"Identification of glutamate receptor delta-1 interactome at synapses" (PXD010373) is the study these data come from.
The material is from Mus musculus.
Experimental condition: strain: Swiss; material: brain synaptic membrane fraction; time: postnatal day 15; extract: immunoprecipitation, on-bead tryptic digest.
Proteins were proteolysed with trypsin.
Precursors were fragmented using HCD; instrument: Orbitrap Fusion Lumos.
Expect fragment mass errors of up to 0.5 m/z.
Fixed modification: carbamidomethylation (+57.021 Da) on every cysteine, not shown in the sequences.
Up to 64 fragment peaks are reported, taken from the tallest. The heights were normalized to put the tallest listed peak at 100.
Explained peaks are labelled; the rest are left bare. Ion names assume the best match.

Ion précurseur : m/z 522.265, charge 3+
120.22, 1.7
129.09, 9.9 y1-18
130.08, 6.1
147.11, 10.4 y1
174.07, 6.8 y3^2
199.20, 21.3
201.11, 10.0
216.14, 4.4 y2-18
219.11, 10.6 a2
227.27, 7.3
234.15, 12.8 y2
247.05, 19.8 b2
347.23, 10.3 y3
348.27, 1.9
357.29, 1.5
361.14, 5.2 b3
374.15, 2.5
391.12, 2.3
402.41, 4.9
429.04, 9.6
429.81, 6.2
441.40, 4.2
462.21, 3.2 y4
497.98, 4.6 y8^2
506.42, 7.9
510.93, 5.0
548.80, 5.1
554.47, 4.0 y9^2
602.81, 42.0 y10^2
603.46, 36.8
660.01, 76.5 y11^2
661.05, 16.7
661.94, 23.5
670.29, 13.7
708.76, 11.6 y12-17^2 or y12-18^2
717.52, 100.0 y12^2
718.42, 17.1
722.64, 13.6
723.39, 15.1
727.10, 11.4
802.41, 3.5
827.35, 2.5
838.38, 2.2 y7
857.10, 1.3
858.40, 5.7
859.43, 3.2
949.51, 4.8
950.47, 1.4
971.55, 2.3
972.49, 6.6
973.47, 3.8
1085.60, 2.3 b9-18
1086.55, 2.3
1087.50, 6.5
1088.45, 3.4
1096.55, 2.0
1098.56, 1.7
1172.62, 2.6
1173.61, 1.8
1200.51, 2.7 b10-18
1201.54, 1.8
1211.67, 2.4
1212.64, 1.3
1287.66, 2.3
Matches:
* MDNPIRTFQDLSK [99%]
Modified residues: none
Chemical formula: C67H109N19O22S
Monoisotopic mass: 1563.7715 Da
Bond coverage: 10 of 12
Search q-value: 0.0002
Source protein: Glutamate receptor ionotropic, delta-1 (Grid1, Q61627)
Protein positions: 661-673
Organism: Mus musculus
Residues whose order the peaks leave open: T7-Q9